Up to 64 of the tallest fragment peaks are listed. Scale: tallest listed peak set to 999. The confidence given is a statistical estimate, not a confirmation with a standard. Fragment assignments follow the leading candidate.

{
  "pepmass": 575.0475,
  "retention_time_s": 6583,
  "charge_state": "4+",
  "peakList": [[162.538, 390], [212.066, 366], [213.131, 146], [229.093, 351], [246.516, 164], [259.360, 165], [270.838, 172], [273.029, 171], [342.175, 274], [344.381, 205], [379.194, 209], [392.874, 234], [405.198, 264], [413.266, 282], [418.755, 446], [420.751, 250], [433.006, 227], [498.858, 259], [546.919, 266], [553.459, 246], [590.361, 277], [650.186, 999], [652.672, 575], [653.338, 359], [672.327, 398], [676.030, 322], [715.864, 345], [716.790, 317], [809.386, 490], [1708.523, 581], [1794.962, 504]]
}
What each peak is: 672.327 y5, 809.386 y6 +H, 405.198 y6++, 652.672 y16+++, 229.093 b2 +NN, 342.175 b3 +L, 212.066 b2-NH3
Best hit: NNLVEQHIQDVVVHYTFNK, probability 0.60
Precursor neutral mass: 2296.161 Da

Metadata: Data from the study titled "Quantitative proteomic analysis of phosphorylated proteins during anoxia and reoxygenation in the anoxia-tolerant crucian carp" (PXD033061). The sample analysed here came from Carassius carassius. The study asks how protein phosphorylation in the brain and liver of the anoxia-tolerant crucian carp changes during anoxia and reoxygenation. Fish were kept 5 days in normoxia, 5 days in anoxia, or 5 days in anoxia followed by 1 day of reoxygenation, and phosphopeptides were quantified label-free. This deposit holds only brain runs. Experimental condition: material: brain; extract: phosphopeptides (TiO2 enrichment). The digestion used trypsin. Instrument = Q Exactive.